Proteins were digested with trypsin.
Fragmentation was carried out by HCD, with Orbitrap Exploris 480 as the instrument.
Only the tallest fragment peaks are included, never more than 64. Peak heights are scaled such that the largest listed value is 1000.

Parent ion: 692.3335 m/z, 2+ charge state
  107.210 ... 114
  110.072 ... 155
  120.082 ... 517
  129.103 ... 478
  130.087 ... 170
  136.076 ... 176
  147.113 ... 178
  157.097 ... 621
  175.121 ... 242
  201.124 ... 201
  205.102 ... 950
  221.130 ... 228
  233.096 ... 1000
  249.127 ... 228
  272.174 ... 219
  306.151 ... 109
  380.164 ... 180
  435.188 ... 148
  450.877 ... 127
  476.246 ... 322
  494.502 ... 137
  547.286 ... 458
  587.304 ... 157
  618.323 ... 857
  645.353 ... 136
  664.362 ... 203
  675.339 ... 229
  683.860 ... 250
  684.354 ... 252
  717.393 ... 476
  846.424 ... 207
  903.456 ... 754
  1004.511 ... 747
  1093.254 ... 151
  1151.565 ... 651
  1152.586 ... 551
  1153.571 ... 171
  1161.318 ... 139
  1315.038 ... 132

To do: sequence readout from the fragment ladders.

At charge 2+, a precursor m/z of 692.3335 gives a neutral mass of 1382.652 Da.

y series from the C-terminal end, starting value H2O + H+ (19.018):
y1 147.113: +128.095 = K
y? 476.246: +329.133 = a gap of unknown composition
y? 547.286: +71.040 = A
y? 618.323: +71.037 = A
y? 717.393: +99.070 = V
y? 846.424: +129.031 = E
y? 903.456: +57.032 = G
y? 1004.511: +101.055 = T
y? 1151.565: +147.054 = F
Remainder from the last y ion to MH+: 232.09 = tentatively M + T, order unknown

b series, N-terminal residue first, counted from a proton (1.007):
b2 233.096: +232.089 = tentatively M + T, order unknown
b3 380.164: +147.068 = F

Result: {232.089}FTGEVAA{329.133}K, incomplete where a mass is shown.

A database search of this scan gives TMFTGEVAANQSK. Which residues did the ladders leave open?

232.089 = TM (calculated 232.088)
329.133 = NQS (calculated 329.134)
The whole peptide comes to 1382.650 Da, against 1382.652 measured.

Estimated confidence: 99%
Labelled peaks:
120.082  imm F
129.103  y1-H2O
130.087  y1-NH3
147.113  y1
205.102  a2
233.096  b2
380.164  b3
435.188  internal FTGE
476.246  y4
547.286  y5
618.323  y6
717.393  y7
846.424  y8
903.456  y9
1004.511  y10
1151.565  y11